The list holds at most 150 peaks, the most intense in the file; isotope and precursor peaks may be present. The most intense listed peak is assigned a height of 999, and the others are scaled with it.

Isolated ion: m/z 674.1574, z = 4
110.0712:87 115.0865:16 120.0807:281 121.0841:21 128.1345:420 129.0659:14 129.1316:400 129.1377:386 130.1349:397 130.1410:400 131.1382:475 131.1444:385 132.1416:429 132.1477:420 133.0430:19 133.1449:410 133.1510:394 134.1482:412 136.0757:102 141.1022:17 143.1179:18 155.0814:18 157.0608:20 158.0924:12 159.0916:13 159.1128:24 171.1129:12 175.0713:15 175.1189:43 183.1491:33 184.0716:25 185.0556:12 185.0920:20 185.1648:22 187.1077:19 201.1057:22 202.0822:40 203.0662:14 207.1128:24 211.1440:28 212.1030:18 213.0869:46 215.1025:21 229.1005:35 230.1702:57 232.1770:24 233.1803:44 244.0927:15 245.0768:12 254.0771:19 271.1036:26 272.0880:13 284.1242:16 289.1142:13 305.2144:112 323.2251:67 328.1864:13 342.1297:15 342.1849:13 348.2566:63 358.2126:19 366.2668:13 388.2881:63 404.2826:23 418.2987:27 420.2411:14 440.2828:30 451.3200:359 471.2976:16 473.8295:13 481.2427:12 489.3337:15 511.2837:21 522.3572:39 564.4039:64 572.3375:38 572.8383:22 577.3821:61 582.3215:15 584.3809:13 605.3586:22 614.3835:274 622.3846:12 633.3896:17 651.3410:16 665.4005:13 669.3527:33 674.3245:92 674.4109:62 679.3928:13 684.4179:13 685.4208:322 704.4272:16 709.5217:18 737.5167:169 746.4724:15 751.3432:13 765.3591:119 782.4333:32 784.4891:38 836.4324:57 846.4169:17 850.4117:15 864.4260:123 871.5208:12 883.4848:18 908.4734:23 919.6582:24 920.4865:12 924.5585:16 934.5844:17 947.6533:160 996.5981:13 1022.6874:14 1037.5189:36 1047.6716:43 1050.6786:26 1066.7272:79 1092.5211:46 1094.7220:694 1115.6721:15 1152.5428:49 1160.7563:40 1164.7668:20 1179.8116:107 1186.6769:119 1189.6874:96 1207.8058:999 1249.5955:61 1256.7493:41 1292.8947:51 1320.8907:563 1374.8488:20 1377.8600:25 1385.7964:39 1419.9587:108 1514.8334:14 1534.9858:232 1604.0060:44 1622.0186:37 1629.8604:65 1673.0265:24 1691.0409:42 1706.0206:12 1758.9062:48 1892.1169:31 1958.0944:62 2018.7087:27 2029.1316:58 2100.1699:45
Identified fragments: 451.3200 = y1 | 614.3835 = y2 | 685.4208 = y3 | 784.4891 = y4 | 871.5208 = y5 | 737.5167 = b1 | 947.6533 = b3 | 1094.7220 = b4 | 1207.8058 = b5 | 1320.8907 = b6 | 1419.9587 = b7 | 1534.9858 = b8 | 1622.0186 = b9 | 1604.0060 = b9-H2O | 1691.0409 = b10-H2O | 1892.1169 = b12-H2O | 709.5217 = a1 | 919.6582 = a3 | 1066.7272 = a4 | 1179.8116 = a5 | 1292.8947 = a6 | 143.1179 = internal-VA-CO | 157.0608 = internal-SS-H2O | 159.1128 = internal-SV-CO | 171.1129 = internal-VA | 175.0713 = internal-SS | 183.1491 = internal-PL-CO | 184.0716 = internal-SN-H2O | 185.0556 = internal-DS-H2O | 187.1077 = internal-SV | 202.0822 = internal-SN | 203.0662 = internal-DS | 211.1440 = internal-PL | 215.1025 = internal-VD | 271.1036 = internal-SSN-H2O | 289.1142 = internal-SSN | 328.1864 = internal-IVD | 358.2126 = internal-PLF | 471.2976 = internal-PLFI | 584.3809 = internal-PLFII | 120.0807 = immonium F | 136.0757 = immonium Y | 305.2144 = cleaved tag | 128.1345 = tag reporter | 129.1316 = tag reporter | 129.1377 = tag reporter | 130.1349 = tag reporter | 130.1410 = tag reporter | 131.1382 = tag reporter | 131.1444 = tag reporter | 132.1416 = tag reporter | 132.1477 = tag reporter | 133.1449 = tag reporter | 133.1510 = tag reporter | 134.1482 = tag reporter | 121.0841 = immonium F iso1
Assignment: [TMTpro]-K[TMTpro]PLFIIVDSSNSVAYK[TMTpro]
Certainty: confident
Alternatives: nothing close
PTMs: a TMTpro tag on the N-terminus, a TMTpro tag on K1 and a TMTpro tag on K16 | Theoretical neutral mass: 2692.5985 Da | Bond coverage: 13 of 15 | Protein match: Protein SCAI (Scai, A0A8I6GB80) | Protein positions: 428-443 | Organism: Rattus norvegicus | Neutral mass: 2692.600 Da | Residues the ladder does not order: P2-L3, S10-N11

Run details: The sample material stems from Rattus norvegicus. Sample details: material: hippocampus; time: aged (70 weeks old at start); tmt mix: ethanol gavage and water gavage rats; fraction: 24. The digest was prepared with trypsin. The data come from Q Exactive HF.